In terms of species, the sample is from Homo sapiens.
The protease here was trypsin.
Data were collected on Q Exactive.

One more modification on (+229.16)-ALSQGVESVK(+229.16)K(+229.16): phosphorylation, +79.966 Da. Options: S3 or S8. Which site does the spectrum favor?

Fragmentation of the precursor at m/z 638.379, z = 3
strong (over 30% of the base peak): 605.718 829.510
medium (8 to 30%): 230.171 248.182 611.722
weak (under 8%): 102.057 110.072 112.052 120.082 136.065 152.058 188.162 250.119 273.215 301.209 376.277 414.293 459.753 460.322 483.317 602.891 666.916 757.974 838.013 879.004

The modification lies on S3, hence (+229.16)-ALS(+79.97)QGVESVK(+229.16)K(+229.16). It is S3, and not S8, that fits y4++ at 460.322, y7++ at 602.891 and y8++ at 666.916.

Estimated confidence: almost certain
Peak annotations: 102.057 is immonium E | 230.171 is intact tag | 273.215 is a1 | 301.209 is b1 | 376.277 is y1 | 414.293 is b2 | 460.322 is y4++ | 483.317 is b3-H3PO4 | 602.891 is y7++ | 605.718 is prec-H3PO4+++ | 666.916 is y8++ | 757.974 is y10-H3PO4++